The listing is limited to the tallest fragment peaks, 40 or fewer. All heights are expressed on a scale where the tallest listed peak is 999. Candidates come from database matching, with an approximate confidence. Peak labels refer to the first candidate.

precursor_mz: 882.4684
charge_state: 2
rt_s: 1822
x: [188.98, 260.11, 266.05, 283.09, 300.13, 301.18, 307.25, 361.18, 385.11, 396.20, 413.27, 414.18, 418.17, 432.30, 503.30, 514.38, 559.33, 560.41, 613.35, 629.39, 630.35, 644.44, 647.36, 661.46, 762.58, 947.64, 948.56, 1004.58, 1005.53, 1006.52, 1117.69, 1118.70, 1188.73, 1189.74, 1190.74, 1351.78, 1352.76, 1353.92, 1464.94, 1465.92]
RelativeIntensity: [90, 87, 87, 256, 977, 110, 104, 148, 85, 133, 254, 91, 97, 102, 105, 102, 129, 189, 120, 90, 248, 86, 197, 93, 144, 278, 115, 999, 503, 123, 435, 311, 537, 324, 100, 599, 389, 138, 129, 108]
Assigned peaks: 260.11 y2; 361.18 y3; 432.30 y4; 503.30 y5; 560.41 y6; 661.46 y7; 762.58 y8; 947.64 y10; 1004.58 y11; 1117.69 y12; 1188.73 y13; 1351.78 y14; 1464.94 y15; 300.13 b3; 413.27 b4; 647.36 b6; 644.44 y7-NH3; 283.09 b3-NH3; 396.20 b4-NH3; 559.33 b5-NH3; 629.39 b6-H2O; 630.35 b6-NH3; 414.18 b4 isotope; 948.56 y10 isotope; 1005.53 y11 isotope; 1118.70 y12 isotope; 1189.74 y13 isotope; 1352.76 y14 isotope; 1465.92 y15 isotope
Shortlist:
* NGQIYAIGGQTTGAATLK	0.99
Calculated monoisotopic mass: 1762.9214 Da; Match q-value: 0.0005; Peptide ends: one end was not made by the enzyme

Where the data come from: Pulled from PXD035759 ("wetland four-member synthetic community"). Peptides were produced with trypsin as the protease. The mass spectrometer used was LTQ Orbitrap Elite, with HCD as the fragmentation method. Fragment m/z values are accurate only to about 0.5.